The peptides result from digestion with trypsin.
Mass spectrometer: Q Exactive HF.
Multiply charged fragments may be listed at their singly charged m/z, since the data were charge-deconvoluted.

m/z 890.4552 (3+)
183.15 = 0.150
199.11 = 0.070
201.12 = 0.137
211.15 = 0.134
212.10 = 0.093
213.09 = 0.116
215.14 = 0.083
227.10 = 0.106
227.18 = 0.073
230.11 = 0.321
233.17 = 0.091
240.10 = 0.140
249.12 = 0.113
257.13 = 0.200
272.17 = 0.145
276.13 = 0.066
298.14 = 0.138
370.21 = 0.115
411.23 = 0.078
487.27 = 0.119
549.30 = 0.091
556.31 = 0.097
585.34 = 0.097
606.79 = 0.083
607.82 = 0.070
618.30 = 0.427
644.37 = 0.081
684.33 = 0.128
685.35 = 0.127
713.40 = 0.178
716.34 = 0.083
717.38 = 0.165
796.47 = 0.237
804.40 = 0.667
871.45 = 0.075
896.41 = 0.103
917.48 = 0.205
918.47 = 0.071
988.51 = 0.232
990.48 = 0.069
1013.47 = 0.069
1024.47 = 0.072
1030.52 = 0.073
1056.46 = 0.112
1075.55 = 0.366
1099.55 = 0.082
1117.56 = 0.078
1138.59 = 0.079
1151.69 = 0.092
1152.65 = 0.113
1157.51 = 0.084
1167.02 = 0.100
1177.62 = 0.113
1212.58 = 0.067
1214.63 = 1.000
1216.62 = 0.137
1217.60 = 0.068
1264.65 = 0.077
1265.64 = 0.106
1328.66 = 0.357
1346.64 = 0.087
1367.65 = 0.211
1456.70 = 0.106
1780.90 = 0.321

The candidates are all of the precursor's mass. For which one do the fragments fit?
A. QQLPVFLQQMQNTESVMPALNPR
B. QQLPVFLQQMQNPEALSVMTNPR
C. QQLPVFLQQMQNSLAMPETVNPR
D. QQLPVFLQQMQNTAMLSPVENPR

It's B: QQLPVFLQQMQNPEALSVMTNPR. Matched b and y ions per candidate: 8 for A, 15 for B, 8 for C and 8 for D.

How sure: confident
Labelled peaks: y2 (272.17), y4 (487.27), y5 (618.30), y6 (717.38), y7 (804.40), y8 (917.48), y9 (988.51), y10 (1117.56), y11 (1214.63), y11^2+ (607.82), y12 (1328.66), y13 (1456.70), b2 (257.13), b3 (370.21), b6 (713.40), y10-H2O (1099.55), b2-NH3 (240.10), b5-NH3 (549.30), int(LP-CO) (183.15), int(PE-CO) (199.11), int(LS) (201.12), int(LP) (211.15), int(NP) (212.10), int(PE) (227.10), int(PEA) (298.14), int(PVFLQ) (585.34)